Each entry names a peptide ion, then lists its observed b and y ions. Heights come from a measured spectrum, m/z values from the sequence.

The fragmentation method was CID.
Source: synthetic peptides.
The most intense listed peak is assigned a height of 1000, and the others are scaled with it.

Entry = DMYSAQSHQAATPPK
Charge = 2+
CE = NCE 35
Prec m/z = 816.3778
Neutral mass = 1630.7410
|mass|Int.|Ion|
|---:|---:|---:|
|244.1656|80|y2|
|247.0747|29|b2|
|341.2183|1000|y3|
|410.1380|50|b3|
|425.2325|13|y8²⁺|
|442.2660|173|y4|
|460.6820|3|b8²⁺|
|468.7485|21|y9²⁺|
|497.1701|36|b4|
|513.3031|52|y5|
|524.7113|10|b9²⁺|
|532.7778|30|y10²⁺|
|560.2299|19|b10²⁺|
|568.2072|138|b5|
|568.2964|138|y11²⁺|
|584.3402|143|y6|
|611.8124|305|y12²⁺|
|646.2722|9|b12²⁺|
|693.3441|426|y13²⁺|
|694.7986|62|b13²⁺|
|696.2657|41|b6|
|712.3988|186|y7|
|743.3250|30|b14²⁺|
|758.8643|471|y14²⁺|
|783.2978|110|b7|
|849.4577|300|y8|
|920.3567|115|b8|
|936.4897|572|y9|
|1048.4153|221|b9|
|1064.5483|335|y10|
|1119.4524|182|b10|
|1135.5854|200|y11|
|1190.4895|340|b11|
|1222.6174|189|y12|
|1291.5372|869|b12|
|1385.6808|42|y13|
|1388.5900|21|b13|
|1485.6427|3|b14|

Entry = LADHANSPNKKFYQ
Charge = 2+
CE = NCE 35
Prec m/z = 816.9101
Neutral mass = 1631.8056
|mass|Int.|Ion|
|---:|---:|---:|
|300.1554|2|b3|
|310.1397|65|y2|
|437.2143|42|b4|
|457.2082|27|y3|
|506.2665|2|y8²⁺|
|508.2514|91|b5|
|524.7621|7|b10²⁺|
|563.2880|4|y9²⁺|
|585.3031|117|y4|
|588.8096|62|b11²⁺|
|598.8066|15|y10²⁺|
|622.2944|79|b6|
|662.3439|227|b12²⁺|
|667.3360|812|y11²⁺|
|709.3264|127|b7|
|713.3981|39|y5|
|724.8495|128|y12²⁺|
|743.8755|1000|b13²⁺|
|760.3680|34|y13²⁺|
|806.3792|2|b8|
|827.4410|9|y6|
|920.4221|46|b9|
|924.4938|157|y7|
|1011.5258|91|y8|
|1048.5171|108|b10|
|1125.5687|125|y9|
|1176.6119|164|b11|
|1196.6058|84|y10|
|1323.6804|52|b12|
|1333.6648|4|y11|
|1448.6917|5|y12|
|1486.7438|17|b13|

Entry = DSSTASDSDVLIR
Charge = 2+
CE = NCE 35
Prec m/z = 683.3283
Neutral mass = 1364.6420
|mass|Int.|Ion|
|---:|---:|---:|
|203.0663|8|b2|
|288.2030|126|y2|
|290.0983|9|b3|
|351.7109|1|y6²⁺|
|391.1460|41|b4|
|401.2871|284|y3|
|409.2243|27|y7²⁺|
|452.7404|2|y8²⁺|
|462.1831|158|b5|
|488.2589|7|y9²⁺|
|500.3555|72|y4|
|538.7828|42|y10²⁺|
|549.2151|62|b6|
|582.2988|175|y11²⁺|
|615.3824|92|y5|
|625.8148|68|y12²⁺|
|664.2421|61|b7|
|702.4145|172|y6|
|751.2740|34|b8|
|817.4414|297|y7|
|866.3010|41|b9|
|904.4734|1000|y8|
|965.3694|154|b10|
|975.5106|367|y9|
|1076.5582|114|y10|
|1078.4535|102|b11|
|1163.5902|31|y11|
|1191.5376|146|b12|

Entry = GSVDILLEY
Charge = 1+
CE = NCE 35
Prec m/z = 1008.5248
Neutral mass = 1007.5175
|mass|Int.|Ion|
|---:|---:|---:|
|311.1237|6|y2|
|359.1561|11|b4|
|424.2078|8|y3|
|472.2402|55|b5|
|537.2919|54|y4|
|585.3243|170|b6|
|650.3760|36|y5|
|698.4083|415|b7|
|765.4029|11|y6|
|827.4509|1000|b8|
|864.4713|8|y7|
|951.5034|1|y8|

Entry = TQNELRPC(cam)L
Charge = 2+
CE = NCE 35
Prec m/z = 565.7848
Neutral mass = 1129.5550
|mass|Int.|Ion|
|---:|---:|---:|
|230.1135|341|b2|
|292.1326|39|y2|
|344.1565|46|b3|
|389.1853|964|y3|
|394.2102|2|y6²⁺|
|420.2221|7|b7²⁺|
|451.2317|20|y7²⁺|
|473.1991|207|b4|
|500.2375|397|b8²⁺|
|515.2609|37|y8²⁺|
|545.2864|413|y4|
|586.2831|85|b5|
|658.3705|350|y5|
|742.3842|1000|b6|
|787.4131|155|y6|
|839.4370|13|b7|
|901.4560|913|y7|
|999.4677|1|b8|
|1029.5146|1|y8|